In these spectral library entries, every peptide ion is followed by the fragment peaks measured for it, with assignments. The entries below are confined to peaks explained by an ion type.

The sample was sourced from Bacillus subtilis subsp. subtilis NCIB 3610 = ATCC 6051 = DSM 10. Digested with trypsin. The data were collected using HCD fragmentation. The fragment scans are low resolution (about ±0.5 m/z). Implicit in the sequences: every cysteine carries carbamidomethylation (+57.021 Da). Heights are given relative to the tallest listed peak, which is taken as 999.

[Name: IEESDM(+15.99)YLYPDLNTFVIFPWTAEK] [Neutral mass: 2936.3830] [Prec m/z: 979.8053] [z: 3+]
1. 215.16(119) "a2"
2. 243.13(179) "b2"
3. 347.20(115) "y3"
4. 372.21(91) "b3"
5. 440.14(308) "y7^2"
6. 448.22(222) "y4"
7. 459.28(105) "b4"
8. 634.33(82) "y5"
9. 731.32(999) "y6"
10. 732.52(500) "y6 iso1"
11. 878.30(785) "y7"
12. 879.48(453) "y7 iso1"
13. 884.30(240) "b7"
14. 885.32(100) "b7 iso1"
15. 971.41(199) "y16^2"
16. 991.41(639) "y8"
17. 992.46(414) "y8 iso1"
18. 997.36(229) "b8"
19. 1090.51(486) "y9"
20. 1091.59(361) "y9 iso1"
21. 1160.48(276) "b9"
Probability correct: 99%

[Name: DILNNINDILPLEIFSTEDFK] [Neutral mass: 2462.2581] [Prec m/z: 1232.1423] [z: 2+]
1. 211.11(164) "b2-18"
2. 229.18(784) "b2"
3. 294.14(243) "y2"
4. 324.16(203) "b3-18"
5. 342.20(999) "b3"
6. 409.22(229) "y3"
7. 456.20(440) "b4"
8. 538.15(222) "y4"
9. 553.16(597) "b5-17"
10. 570.20(662) "b5"
11. 639.33(352) "y5"
12. 666.20(352) "b6-17"
13. 683.30(743) "b6"
14. 684.33(366) "b6 iso1"
15. 726.19(364) "y6"
16. 797.39(192) "b7"
17. 873.32(516) "y7"
18. 895.30(389) "b8-17"
19. 896.44(162) "b8-17 iso1"
20. 912.37(296) "b8"
21. 986.41(227) "y8"
22. 1008.37(348) "b9-17"
23. 1009.44(219) "b9-17 iso1"
24. 1025.48(228) "b9"
25. 1115.57(151) "y9"
26. 1121.61(159) "b10-17"
Probability correct: 99%

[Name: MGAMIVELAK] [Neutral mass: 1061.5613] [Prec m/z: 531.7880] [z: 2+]
1. 218.13(227) "y2"
2. 260.07(999) "b3"
3. 314.13(61) "y3-17"
4. 331.25(235) "y3"
5. 363.17(84) "a4"
6. 373.09(127) "b4-18"
7. 391.17(134) "b4"
8. 402.27(89) "y7^2"
9. 442.16(73) "y4-18"
10. 460.24(281) "y4"
11. 476.22(64) "a5"
12. 504.20(69) "b5"
13. 559.28(671) "y5"
14. 560.37(112) "y5 iso1"
15. 672.33(758) "y6"
16. 673.45(193) "y6 iso1"
17. 714.27(72) "b7-18"
18. 785.37(55) "y7-18"
19. 803.42(521) "y7"
20. 804.42(155) "y7 iso1"
21. 874.42(294) "y8"
22. 875.49(109) "y8 iso1"
23. 931.46(950) "y9"
24. 932.56(411) "y9 iso1"
Probability correct: 99%

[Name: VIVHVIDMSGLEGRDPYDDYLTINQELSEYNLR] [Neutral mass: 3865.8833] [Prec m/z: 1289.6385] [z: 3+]
1. 213.21(371) "b2"
2. 288.05(58) "y2"
3. 312.18(71) "b3"
4. 402.33(96) "y3"
5. 421.31(435) "a4"
6. 449.21(999) "b4"
7. 450.23(286) "b4 iso1"
8. 520.38(210) "a5"
9. 548.33(739) "b5"
10. 549.35(189) "b5 iso1"
11. 565.35(121) "y4"
12. 661.32(241) "b6"
13. 662.31(108) "b6 iso1"
14. 776.32(231) "b7"
15. 781.24(100) "y6"
16. 811.58(124) "b15^2"
17. 894.49(114) "y7"
18. 895.54(55) "y7 iso1"
19. 907.44(95) "b8"
20. 994.43(57) "b9"
21. 998.90(97) "b18^2"
22. 1023.39(120) "y8"
23. 1056.72(182) "b19^2"
24. 1138.35(80) "b20^2"
25. 1151.51(115) "y9"
26. 1180.91(198) "y19^2"
27. 1194.78(167) "b21^2"
Probability correct: 99%